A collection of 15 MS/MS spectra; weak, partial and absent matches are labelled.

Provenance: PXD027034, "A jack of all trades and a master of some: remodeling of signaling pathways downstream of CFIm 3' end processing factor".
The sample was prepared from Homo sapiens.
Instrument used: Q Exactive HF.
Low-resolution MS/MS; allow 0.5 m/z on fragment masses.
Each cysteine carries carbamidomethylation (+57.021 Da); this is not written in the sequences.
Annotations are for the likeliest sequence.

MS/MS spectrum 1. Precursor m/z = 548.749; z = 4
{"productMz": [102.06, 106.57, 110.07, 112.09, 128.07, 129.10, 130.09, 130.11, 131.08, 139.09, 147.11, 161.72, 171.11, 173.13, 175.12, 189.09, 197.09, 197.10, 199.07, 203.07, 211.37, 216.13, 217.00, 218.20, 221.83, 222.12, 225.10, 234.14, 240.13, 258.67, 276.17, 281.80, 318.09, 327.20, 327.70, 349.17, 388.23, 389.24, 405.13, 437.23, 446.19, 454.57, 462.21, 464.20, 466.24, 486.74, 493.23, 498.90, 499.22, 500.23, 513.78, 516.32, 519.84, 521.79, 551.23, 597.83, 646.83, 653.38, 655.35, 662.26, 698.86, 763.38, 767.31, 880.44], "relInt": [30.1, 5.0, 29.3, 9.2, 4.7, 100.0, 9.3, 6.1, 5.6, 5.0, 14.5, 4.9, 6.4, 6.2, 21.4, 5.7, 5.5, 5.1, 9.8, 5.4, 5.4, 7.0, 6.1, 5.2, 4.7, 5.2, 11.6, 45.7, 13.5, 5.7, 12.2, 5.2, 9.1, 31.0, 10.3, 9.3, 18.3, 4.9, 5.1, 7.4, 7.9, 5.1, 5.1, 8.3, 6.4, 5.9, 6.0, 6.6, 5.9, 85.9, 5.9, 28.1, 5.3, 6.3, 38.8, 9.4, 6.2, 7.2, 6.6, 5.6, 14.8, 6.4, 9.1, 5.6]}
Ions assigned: no assignments
Candidate peptides: no confident match

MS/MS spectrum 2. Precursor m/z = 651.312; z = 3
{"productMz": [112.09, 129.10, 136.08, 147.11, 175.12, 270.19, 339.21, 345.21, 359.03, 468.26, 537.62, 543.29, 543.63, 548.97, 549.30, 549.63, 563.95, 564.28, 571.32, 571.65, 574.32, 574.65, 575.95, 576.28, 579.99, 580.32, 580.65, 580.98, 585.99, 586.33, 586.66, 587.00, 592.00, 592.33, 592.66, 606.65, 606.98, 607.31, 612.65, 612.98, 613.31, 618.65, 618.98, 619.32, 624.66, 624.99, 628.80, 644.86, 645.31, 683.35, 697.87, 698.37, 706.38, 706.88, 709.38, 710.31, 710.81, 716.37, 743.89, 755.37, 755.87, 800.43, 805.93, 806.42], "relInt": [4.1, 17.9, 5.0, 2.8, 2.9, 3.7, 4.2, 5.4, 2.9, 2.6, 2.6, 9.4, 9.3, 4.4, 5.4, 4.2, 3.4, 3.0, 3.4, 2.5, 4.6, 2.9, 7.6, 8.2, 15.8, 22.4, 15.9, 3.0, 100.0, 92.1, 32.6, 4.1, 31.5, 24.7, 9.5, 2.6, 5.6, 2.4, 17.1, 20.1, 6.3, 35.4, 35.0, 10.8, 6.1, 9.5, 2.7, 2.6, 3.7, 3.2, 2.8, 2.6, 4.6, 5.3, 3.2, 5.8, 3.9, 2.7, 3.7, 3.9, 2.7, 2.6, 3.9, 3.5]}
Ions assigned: no assignments
Candidate peptides: no peptide assigned

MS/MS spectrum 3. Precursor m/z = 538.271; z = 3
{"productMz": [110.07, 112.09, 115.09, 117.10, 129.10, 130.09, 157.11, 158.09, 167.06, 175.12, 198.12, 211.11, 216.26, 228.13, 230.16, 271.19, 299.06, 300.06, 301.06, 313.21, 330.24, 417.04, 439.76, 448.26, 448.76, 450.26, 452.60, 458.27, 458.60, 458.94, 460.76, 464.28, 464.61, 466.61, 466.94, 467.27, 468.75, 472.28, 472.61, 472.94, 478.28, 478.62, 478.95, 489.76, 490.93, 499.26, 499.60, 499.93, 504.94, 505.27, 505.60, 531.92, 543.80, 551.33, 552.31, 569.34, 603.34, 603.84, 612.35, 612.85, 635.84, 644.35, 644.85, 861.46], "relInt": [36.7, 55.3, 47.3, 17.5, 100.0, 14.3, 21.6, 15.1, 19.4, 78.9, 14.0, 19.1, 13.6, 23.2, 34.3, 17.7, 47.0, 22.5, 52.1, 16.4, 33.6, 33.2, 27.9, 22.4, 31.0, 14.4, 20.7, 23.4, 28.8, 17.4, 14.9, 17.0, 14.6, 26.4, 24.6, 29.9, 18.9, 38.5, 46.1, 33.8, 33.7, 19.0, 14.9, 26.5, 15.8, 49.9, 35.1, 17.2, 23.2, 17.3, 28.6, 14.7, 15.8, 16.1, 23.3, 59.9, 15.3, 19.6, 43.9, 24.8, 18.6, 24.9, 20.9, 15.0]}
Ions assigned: no assignments
Candidate peptides: no reliable match

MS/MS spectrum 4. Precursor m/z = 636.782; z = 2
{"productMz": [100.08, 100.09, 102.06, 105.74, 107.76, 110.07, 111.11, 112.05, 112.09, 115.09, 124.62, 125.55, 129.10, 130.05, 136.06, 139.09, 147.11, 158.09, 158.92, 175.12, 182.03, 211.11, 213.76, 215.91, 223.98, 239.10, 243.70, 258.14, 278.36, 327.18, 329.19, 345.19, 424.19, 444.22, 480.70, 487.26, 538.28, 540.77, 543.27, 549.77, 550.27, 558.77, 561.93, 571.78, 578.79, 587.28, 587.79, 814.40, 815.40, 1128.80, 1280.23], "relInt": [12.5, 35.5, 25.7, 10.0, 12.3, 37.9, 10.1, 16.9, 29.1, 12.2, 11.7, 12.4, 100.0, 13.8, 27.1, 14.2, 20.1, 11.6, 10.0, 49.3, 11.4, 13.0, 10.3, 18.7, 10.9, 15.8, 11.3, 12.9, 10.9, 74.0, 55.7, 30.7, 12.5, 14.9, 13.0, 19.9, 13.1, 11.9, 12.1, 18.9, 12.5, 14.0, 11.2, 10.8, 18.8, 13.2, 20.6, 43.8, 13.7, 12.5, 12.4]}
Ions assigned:
m/z 327.18: b4-H2O
m/z 329.19: y3-H3PO4
m/z 175.12: y1
m/z 345.19: b4
m/z 549.77: b10(2+)
m/z 587.28: y10(2+)
m/z 538.28: y10-H3PO4(2+)
m/z 258.14: y2-H3PO4
m/z 543.27: b6-H2O
m/z 158.09: y1-NH3
Candidate peptides:
1. VSSAESERAT(ph)R (moderate, 80%)
2. VSSAES(ph)ERATR (very low, 20%)
The fragments leave the site open.

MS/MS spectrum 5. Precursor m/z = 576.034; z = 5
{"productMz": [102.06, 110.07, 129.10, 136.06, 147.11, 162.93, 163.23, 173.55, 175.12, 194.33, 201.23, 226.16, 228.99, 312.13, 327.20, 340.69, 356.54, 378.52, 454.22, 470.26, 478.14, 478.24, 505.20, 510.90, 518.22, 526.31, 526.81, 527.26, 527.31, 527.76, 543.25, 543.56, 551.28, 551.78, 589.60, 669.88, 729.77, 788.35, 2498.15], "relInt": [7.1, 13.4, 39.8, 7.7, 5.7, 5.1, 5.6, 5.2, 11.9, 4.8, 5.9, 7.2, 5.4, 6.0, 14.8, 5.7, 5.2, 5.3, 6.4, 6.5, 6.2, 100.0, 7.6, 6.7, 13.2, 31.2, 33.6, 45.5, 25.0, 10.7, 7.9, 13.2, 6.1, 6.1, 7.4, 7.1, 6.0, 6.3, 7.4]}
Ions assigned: no assignments
Candidate peptides: unassigned

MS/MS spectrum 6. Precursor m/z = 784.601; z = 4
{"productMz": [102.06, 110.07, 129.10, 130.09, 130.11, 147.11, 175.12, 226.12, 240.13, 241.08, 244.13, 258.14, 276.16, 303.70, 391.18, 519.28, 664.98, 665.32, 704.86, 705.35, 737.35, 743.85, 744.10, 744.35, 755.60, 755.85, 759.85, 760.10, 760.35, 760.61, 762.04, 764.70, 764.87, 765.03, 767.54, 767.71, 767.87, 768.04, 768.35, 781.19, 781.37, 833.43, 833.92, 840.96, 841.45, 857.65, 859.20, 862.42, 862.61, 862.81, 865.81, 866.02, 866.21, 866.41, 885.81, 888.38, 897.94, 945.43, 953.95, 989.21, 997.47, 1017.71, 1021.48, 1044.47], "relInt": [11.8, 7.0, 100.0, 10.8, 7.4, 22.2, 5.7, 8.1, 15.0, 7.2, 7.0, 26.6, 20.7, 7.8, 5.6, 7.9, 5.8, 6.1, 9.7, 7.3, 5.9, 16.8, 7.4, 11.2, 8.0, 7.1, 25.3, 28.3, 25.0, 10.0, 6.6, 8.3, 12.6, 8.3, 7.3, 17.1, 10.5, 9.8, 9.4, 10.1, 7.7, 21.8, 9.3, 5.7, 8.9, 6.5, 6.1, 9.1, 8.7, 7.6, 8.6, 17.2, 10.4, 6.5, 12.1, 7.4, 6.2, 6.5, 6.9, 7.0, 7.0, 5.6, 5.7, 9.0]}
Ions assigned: no assignments
Candidate peptides: unidentified

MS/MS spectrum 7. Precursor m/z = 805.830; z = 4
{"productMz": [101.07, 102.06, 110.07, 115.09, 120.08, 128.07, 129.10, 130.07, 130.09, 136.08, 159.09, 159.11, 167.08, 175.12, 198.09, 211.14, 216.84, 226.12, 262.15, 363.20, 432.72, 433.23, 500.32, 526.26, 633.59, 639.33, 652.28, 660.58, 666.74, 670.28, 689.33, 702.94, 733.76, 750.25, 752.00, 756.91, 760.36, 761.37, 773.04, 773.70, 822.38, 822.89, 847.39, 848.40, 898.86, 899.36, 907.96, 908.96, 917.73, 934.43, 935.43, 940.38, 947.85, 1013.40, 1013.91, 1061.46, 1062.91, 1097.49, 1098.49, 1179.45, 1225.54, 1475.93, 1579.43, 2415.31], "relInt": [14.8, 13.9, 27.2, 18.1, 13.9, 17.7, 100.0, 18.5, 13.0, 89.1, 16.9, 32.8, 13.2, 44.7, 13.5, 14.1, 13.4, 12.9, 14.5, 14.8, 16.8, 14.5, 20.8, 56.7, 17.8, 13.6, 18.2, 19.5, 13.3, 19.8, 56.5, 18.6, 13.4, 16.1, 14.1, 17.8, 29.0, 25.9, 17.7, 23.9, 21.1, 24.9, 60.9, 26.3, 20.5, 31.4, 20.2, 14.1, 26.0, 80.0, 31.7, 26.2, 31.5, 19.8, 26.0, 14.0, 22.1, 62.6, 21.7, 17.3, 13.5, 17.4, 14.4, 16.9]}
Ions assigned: no assignments
Candidate peptides: unassigned

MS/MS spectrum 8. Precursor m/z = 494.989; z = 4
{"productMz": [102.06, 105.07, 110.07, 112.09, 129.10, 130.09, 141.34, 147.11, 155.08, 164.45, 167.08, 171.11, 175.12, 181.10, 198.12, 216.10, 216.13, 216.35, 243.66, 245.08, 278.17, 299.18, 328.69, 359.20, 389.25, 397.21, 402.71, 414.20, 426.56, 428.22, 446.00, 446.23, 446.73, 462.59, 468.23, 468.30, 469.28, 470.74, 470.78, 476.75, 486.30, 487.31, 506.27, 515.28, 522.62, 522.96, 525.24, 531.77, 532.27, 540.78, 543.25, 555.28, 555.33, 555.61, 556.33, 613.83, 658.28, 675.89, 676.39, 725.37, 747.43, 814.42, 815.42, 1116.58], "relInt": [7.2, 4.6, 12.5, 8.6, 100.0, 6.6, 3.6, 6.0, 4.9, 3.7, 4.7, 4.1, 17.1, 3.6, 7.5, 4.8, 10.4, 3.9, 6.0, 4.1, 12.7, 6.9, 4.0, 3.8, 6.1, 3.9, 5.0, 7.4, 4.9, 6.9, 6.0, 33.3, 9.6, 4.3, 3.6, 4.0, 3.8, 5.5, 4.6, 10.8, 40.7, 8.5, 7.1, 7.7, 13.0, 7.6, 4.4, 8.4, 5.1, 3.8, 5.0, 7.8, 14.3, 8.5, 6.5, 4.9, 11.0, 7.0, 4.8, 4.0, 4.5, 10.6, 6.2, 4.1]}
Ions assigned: no assignments
Candidate peptides: no confident match

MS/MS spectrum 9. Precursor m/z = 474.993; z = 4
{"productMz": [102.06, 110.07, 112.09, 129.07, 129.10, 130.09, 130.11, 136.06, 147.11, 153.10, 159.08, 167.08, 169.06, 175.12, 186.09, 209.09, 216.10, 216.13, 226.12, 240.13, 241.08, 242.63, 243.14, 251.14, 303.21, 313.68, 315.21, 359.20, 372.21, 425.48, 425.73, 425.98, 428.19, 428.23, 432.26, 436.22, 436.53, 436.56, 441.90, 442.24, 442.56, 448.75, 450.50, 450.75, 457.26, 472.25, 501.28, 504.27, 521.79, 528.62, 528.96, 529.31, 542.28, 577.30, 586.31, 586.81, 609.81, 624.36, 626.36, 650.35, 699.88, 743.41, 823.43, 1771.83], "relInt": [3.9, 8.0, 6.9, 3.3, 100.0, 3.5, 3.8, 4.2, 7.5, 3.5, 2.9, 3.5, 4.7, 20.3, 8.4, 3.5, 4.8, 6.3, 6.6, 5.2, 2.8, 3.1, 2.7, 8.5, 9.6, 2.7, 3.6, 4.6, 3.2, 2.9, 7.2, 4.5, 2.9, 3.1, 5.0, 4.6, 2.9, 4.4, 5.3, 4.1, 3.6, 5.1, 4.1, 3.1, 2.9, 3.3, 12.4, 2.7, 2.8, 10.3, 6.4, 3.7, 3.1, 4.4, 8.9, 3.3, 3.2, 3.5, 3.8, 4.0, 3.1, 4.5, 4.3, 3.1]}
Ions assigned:
m/z 175.12: y1
m/z 528.62: y9(2+)
m/z 586.31: y10(2+)
m/z 359.20: b3-H3PO4
m/z 743.41: b6-H3PO4
m/z 823.43: b6-H2O
m/z 315.21: b5-H3PO4(2+)
m/z 372.21: b6-H3PO4(2+)
m/z 457.26: b3
m/z 159.08: imm(W)
Candidate peptides:
1. KFT(ph)NRNVPLSLWGER (moderate, 70%)
2. SQDPMAIFFTKGTTGAPK (very low, 10%)
3. something else (very low, 20%)

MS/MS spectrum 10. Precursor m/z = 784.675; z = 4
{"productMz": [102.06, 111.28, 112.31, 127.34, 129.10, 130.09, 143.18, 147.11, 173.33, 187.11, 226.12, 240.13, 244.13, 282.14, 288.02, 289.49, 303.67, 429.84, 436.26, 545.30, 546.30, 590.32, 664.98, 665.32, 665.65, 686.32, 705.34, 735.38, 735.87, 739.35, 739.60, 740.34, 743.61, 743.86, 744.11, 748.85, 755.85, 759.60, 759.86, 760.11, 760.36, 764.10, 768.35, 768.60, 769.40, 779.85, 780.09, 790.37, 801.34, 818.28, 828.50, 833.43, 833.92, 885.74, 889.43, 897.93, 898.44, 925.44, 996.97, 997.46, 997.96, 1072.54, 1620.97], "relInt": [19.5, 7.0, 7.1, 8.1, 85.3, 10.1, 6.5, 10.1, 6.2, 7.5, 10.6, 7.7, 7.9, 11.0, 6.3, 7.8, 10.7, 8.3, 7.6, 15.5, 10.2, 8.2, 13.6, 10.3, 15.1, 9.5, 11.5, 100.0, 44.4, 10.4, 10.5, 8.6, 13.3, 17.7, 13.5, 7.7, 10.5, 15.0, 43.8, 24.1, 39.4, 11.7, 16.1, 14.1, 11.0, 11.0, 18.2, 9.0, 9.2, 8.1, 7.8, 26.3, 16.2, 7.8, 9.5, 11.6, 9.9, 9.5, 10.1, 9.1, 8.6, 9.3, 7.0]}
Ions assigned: no assignments
Candidate peptides: unidentified

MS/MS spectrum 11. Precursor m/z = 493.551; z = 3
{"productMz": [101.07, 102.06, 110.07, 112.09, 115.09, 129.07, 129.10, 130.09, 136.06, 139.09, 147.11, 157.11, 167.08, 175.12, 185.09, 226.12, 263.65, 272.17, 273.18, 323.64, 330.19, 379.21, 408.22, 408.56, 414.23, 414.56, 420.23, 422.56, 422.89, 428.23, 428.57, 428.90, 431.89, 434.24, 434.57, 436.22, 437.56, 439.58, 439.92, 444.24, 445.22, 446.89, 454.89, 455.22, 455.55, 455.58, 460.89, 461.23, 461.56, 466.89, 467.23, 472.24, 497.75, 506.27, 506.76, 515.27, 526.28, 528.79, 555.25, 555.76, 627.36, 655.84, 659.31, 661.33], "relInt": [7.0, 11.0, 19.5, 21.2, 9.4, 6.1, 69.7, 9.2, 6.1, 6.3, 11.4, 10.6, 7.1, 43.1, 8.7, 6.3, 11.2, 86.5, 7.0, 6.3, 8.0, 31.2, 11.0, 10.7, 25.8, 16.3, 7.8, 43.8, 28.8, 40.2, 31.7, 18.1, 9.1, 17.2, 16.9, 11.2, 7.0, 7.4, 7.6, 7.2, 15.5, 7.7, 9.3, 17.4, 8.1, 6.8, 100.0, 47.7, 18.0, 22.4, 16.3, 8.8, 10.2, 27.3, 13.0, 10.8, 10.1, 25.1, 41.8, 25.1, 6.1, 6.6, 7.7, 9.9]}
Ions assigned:
m/z 460.89: prec-H3PO4(3+)
m/z 272.17: y2
m/z 129.10: a1
m/z 175.12: y1
m/z 555.25: b9-H3PO4(2+)
m/z 428.23: y6(2+)
m/z 379.21: y6-H3PO4(2+) or y5(2+)
m/z 263.65: b5-H3PO4(2+)
m/z 157.11: y1-H2O
m/z 526.28: b5-H3PO4
m/z 226.12: b2-H2O
m/z 136.06: imm(Y)
Candidate peptides:
1. RSRGS(ph)PRYS(ph)PR (moderate, 75%)
2. RS(ph)RGSPRYS(ph)PR (very low, 10%)
3. RSRGS(ph)PRY(ph)SPR (very low, 5%)
The fragments leave the site open.

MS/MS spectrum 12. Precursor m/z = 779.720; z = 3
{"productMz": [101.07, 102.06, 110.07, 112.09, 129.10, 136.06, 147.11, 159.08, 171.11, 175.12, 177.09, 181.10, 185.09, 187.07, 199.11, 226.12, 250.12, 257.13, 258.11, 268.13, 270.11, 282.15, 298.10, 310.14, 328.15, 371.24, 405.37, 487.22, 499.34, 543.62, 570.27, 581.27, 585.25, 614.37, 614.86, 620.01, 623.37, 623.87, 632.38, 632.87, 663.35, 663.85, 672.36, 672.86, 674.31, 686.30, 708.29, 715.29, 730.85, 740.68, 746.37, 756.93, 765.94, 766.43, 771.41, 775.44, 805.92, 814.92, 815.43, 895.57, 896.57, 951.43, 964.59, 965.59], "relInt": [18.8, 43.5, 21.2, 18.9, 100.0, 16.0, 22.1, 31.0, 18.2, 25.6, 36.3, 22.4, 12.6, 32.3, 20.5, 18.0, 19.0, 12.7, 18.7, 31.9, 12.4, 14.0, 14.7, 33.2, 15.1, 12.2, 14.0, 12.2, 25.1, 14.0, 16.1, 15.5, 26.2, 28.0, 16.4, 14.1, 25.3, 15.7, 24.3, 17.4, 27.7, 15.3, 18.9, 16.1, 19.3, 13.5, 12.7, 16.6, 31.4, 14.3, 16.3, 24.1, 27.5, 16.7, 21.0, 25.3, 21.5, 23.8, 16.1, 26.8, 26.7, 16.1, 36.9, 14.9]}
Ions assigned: no assignments
Candidate peptides: none found

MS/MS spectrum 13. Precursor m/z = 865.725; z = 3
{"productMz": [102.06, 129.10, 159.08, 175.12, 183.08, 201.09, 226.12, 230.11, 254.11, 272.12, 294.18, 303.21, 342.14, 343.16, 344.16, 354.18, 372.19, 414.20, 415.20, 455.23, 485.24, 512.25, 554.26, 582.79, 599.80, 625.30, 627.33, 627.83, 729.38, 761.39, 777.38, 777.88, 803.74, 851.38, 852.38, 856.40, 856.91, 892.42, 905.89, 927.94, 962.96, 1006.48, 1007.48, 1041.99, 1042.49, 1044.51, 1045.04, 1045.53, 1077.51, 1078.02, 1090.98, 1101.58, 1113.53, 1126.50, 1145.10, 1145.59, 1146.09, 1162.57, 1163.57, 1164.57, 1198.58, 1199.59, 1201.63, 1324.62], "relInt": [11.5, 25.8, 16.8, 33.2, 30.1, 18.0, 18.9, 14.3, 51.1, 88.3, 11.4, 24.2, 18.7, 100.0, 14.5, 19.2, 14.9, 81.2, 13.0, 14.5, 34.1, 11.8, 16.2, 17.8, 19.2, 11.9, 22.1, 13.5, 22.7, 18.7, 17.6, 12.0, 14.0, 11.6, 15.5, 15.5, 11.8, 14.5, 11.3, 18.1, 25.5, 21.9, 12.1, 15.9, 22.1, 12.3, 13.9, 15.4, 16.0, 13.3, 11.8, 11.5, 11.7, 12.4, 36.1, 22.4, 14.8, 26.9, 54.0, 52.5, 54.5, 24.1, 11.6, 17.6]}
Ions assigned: no assignments
Candidate peptides: no confident match

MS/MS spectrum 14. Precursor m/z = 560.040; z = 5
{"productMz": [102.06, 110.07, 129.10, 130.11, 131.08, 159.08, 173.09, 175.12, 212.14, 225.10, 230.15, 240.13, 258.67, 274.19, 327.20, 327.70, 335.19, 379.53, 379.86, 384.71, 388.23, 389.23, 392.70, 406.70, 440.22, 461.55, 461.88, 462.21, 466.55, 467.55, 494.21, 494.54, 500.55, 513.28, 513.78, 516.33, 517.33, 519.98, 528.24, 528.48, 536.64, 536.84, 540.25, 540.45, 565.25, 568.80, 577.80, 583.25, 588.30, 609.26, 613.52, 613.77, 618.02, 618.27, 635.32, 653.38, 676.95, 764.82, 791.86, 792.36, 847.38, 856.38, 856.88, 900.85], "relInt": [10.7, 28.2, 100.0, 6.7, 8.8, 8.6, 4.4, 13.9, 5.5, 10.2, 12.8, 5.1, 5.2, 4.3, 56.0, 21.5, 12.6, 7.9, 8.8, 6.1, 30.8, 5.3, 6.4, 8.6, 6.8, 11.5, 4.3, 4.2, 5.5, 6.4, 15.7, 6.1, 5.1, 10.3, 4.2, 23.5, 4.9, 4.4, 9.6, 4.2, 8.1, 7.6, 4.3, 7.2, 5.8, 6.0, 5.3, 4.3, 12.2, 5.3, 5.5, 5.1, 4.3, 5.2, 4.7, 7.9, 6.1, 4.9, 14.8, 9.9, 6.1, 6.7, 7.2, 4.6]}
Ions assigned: no assignments
Candidate peptides: no reliable match

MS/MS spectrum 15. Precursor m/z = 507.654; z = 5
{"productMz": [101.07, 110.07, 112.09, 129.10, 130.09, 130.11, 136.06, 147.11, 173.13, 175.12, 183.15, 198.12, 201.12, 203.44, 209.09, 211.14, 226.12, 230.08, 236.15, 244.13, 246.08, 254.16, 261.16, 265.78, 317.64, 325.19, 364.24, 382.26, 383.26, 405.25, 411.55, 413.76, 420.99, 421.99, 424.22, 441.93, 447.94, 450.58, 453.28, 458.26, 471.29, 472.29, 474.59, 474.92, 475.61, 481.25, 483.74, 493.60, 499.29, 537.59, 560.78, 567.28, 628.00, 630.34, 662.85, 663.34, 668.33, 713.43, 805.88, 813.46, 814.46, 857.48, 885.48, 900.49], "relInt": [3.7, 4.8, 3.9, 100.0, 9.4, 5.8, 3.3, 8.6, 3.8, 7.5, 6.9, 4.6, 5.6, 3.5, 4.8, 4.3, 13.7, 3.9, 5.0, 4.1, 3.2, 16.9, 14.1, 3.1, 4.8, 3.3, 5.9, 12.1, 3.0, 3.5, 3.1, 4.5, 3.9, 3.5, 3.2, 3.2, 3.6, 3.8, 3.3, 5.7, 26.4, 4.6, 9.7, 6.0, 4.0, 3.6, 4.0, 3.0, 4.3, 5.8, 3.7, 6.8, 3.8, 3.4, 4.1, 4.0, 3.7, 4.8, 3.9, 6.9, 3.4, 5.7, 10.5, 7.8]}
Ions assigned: no assignments
Candidate peptides: no peptide assigned